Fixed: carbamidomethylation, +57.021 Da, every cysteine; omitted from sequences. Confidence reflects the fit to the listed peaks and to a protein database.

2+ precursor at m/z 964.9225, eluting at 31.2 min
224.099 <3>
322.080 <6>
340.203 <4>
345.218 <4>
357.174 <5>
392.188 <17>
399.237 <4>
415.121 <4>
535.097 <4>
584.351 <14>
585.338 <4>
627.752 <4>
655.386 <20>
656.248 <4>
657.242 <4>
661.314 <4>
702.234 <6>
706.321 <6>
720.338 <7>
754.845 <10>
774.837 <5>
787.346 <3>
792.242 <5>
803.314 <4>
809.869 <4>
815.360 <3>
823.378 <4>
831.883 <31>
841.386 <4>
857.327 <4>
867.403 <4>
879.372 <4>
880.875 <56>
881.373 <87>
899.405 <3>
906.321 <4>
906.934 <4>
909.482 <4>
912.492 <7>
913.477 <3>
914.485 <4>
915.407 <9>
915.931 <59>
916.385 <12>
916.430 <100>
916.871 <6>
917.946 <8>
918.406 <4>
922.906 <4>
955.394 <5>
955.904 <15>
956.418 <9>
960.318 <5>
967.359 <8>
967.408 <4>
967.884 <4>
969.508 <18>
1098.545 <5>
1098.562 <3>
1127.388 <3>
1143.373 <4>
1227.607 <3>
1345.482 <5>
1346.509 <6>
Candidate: PAPGS(+79.97)PDEEGGAEAPAAGIR (99%)
PTMs: phosphorylation on S5
Elemental formula: C77H122N23O33P
Mass error: -0.4 ppm
Intensity explained: 73%
Cleavages seen: 10 of 19
Protein: Synemin (SYNM, O15061)
Location: 1045-1064
Species: Homo sapiens
Observed mass: 1927.830 Da
Fragment assignments:
322.080,int. PGS(+79.97)
345.218,y3
392.188,b5-H3PO4
399.237,y4-NH3
584.351,y6
655.386,y7
720.338,y15²⁺
754.845,y16-H3PO4²⁺
831.883,y18-H3PO4²⁺
867.403,y19-H3PO4²⁺
880.875,y18²⁺
881.373,y18²⁺ 13C
912.492,y10
915.931,prec-H3PO4²⁺
916.385,y19²⁺
916.430,prec-H3PO4²⁺ 13C
955.904,prec-H2O²⁺
956.418,prec-NH3²⁺
960.318,b9
969.508,y11
1098.562,y12
1127.388,b12-H2O
1227.607,y13
1345.482,b14

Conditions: The sample under study is from Homo sapiens. Proteolysis: trypsin. Spectra were acquired on autoflex.